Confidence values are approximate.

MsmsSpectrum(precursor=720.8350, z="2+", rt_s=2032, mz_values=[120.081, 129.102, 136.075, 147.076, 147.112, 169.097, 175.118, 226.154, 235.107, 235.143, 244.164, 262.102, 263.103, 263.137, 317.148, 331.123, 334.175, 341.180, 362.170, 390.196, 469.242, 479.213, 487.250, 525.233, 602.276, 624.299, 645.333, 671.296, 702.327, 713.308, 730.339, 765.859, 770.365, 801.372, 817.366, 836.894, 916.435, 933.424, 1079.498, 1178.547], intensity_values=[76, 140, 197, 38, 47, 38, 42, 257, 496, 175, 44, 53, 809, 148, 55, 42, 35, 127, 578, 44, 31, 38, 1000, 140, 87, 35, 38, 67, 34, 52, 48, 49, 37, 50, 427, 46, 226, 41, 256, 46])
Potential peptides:
* DFVYVSQDPKDQ (confidence 99%)
Modifications: none | Chemical formula: C64H93N15O23 | Monoisotopic mass: 1439.6569 Da | Precursor mass error: -1.0 ppm | Matched intensity: 87% | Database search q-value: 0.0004 | Species: Stylophora pistillata
Peak labels: 147.076: y(1)+; 262.102: y(2)+; 390.196: y(3)+; 487.250: y(4)+; 602.276: y(5)+; 730.339: y(6)+; 817.366: y(7)+; 916.435: y(8)+; 1079.498: y(9)+; 263.103: b(2)+; 362.170: b(3)+; 525.233: b(4)+; 624.299: b(5)+; 469.242: y(4)-H2O+; 713.308: y(6)-NH3+; 235.107: a(2)+; 334.175: a(3)+; 226.154: internal PK; 235.143: internal VY-CO; 263.137: internal VY; 331.123: internal SQD; 341.180: internal DPK; 120.081: immonium F; 136.075: immonium Y

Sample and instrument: The digest was prepared with trypsin. Fragmentation method: HCD.